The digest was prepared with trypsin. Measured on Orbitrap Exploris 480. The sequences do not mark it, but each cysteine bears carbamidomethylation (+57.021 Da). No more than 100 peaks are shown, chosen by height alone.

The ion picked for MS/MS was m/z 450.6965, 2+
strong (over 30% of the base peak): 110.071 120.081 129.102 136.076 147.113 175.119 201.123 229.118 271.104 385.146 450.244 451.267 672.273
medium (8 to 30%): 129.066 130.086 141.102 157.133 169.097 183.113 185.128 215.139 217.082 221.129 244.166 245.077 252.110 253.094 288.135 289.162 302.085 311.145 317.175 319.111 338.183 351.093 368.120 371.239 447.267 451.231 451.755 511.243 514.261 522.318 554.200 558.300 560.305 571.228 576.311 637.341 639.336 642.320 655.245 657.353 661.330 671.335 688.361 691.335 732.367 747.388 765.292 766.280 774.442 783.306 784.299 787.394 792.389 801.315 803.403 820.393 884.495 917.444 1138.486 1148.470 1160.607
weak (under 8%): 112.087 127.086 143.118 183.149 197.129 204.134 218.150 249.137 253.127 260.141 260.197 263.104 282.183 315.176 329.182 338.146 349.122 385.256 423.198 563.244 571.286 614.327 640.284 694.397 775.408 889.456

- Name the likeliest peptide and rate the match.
  1. VETWNHD, probability 99%

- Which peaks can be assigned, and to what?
  110.071: H immonium
201.123: a2
229.118: b2
253.094: y2-H2O
271.104: y2
368.120: y3-NH3
385.146: y3
554.200: y4-NH3
571.228: y4
655.245: y5-NH3
672.273: y5
783.306: y6-H2O
801.315: y6

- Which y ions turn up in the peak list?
  y2, y3, y4, y5 and y6.

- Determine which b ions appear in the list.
  b2.

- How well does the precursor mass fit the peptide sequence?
  Error in ppm: +1.2 (calculated m/z 450.6959).